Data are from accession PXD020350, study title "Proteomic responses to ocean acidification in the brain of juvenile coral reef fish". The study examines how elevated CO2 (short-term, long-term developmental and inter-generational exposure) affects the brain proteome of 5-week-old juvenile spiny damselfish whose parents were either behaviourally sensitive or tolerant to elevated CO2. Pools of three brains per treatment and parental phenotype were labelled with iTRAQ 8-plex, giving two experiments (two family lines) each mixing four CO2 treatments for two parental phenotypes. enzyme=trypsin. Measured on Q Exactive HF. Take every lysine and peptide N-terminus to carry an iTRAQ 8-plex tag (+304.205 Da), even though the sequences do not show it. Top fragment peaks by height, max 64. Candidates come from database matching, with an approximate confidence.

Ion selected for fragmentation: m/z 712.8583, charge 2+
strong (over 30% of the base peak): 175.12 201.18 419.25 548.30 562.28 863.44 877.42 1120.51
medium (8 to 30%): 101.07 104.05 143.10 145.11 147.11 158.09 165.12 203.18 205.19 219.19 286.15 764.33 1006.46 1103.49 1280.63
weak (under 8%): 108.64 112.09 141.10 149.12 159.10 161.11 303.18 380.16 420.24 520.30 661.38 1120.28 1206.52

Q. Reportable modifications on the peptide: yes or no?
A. Negative.

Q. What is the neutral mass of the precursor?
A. From (m/z − 1.00728) × 2 we get 1423.702 Da.

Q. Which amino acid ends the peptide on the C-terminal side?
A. Arginine, i.e. R.

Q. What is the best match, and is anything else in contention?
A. NELSDMQQR, 99%

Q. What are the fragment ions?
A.
mz,ion
562.28,y4
175.12,y1
419.25,b1
863.44,b5
877.42,y7
548.30,b2
286.15,y2-NH3
764.33,y6
1006.46,y8
158.09,y1-NH3
104.05,imm. M
101.07,imm. Q
520.30,a2
112.09,imm. R-NH3
661.38,b3
303.18,y2

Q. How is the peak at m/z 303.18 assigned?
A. You are looking at y2 at m/z 303.18, which corresponds to the last 2 residues (QR), charge 1+.